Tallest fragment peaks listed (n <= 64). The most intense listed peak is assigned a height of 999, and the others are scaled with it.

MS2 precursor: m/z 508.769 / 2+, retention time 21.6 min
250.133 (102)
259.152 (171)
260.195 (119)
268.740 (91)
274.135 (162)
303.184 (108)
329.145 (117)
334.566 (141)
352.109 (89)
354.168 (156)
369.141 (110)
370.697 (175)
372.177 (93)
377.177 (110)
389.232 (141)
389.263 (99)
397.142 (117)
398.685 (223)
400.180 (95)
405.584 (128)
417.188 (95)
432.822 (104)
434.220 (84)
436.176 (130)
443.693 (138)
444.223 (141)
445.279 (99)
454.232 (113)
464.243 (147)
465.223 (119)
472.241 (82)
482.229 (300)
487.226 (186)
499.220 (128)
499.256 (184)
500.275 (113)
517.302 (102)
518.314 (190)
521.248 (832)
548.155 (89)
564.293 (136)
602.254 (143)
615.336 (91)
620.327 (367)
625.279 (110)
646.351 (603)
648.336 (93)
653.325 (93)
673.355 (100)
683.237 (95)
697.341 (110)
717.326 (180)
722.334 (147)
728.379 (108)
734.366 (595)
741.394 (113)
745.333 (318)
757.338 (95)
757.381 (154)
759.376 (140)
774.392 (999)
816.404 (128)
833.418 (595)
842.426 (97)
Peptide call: ELQEEAGLK
P(correct): 90%
Elemental formula: C43H73N11O17; Calculated monoisotopic mass: 1015.5186 Da; Intensity explained: 24%; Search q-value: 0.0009; Protein match: NAD(+) diphosphatase (CCNA_00267, A0A0H3C5J2); Location: 225-233; Organism: Caulobacter vibrioides; Residues the ladder does not order: E1-L2, E5-G7, L8-K9
Matched peaks: 259.152 y(5)++, 260.195 y(2), 354.168 b(3)-NH3, 482.229 b(4)-H2O, 500.275 y(5)-NH3, 517.302 y(5), 646.351 y(6), 757.338 b(7), 757.381 y(7)-NH3, 774.392 y(7)

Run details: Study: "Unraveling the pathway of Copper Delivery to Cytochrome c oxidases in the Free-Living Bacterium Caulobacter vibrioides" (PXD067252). The sample derives from Caulobacter vibrioides NA1000. Recorded for this sample: strain: NA1000; material: whole cells. Protease: trypsin. Analysis was carried out on timsTOF Pro.